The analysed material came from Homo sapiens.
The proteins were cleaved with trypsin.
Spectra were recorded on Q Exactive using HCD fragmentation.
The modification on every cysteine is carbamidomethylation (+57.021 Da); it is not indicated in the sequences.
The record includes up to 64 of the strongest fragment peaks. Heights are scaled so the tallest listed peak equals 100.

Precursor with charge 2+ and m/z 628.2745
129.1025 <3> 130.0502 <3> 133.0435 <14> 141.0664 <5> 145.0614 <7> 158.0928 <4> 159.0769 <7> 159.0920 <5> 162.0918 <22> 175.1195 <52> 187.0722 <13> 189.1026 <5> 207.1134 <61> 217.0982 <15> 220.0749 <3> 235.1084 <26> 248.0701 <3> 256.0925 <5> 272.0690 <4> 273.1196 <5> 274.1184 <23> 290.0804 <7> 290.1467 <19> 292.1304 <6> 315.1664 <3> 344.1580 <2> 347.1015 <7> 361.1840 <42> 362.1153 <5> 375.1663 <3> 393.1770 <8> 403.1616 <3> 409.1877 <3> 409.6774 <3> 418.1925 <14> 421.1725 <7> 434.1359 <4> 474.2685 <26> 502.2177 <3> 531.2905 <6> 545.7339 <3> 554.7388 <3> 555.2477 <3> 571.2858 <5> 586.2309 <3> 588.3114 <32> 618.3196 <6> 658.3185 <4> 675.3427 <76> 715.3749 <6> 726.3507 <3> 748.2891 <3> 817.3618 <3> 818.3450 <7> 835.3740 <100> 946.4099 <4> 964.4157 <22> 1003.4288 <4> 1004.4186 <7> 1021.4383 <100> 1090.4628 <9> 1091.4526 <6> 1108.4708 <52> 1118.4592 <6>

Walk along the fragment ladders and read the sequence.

Precursor: m/z 628.2745; charge: 2+; neutral mass: 1254.534 Da.

The y-ion series, read from the C-terminus, with a start of 19.018 (water plus a proton):
y1 175.1195: +156.1017 = R
y2 290.1467: +115.0272 = D
y3 361.1840: +71.0373 = A
y4 474.2685: +113.0845 = L/I
y5 588.3114: +114.0429 = N
y6 675.3427: +87.0313 = S
y7 835.3740: +160.0313 = C(+57.02)
y8 964.4157: +129.0417 = E
y9 1021.4383: +57.0226 = G
y10 1108.4708: +87.0325 = S
From: last y ion; to: whole peptide (MH+); difference: 147.07 = F

b ladder, read from the N-terminal end, beginning with a proton (1.007):
b2 235.1084: +234.1011 = tentatively A + Y, or F + S, or H + P, order unknown
b3 292.1304: +57.0220 = G
b4 421.1725: +129.0421 = E

The sequence assigned to this spectrum is FSGECSNLADR, and its computed mass is 1254.530 Da. The steps do not tell L from I, so the letters chosen there are not shown by the ladders.

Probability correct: 99%
Fragment ions: 175.12 = y1 +R, 290.15 = y2 +D, 361.18 = y3 +A, 474.27 = y4 +L, 588.31 = y5 +N, 675.34 = y6 +S, 835.37 = y7 +C, 418.19 = y7++, 964.42 = y8 +E, 1021.44 = y9 +G, 1108.47 = y10 +S, 554.74 = y10++, 235.11 = b2 +FS, 292.13 = b3 +G, 421.17 = b4 +E, 158.09 = y1-NH3, 273.12 = y2-NH3, 344.16 = y3-NH3, 571.29 = y5-NH3, 658.32 = y6-NH3, 817.36 = y7-H2O, 818.35 = y7-NH3, 409.19 = y7-H2O++, 409.68 = y7-NH3++, 946.41 = y8-H2O, 1003.43 = y9-H2O, 1004.42 = y9-NH3, 502.22 = y9-H2O++, 1090.46 = y10-H2O, 1091.45 = y10-NH3, 545.73 = y10-H2O++, 217.10 = b2-H2O, 274.12 = b3-H2O, 403.16 = b4-H2O, 207.11 = a2, 393.18 = a4, 145.06 = SG internal, 159.08 = GE-CO internal, 187.07 = GE internal, 220.07 = CS-CO internal, 248.07 = CS internal, 272.07 = EC-H2O internal, 290.08 = EC internal, 315.17 = SNL internal, 347.10 = GEC internal, 362.12 = CSN internal, 434.14 = SGEC internal, 133.04 = immonium C(cam)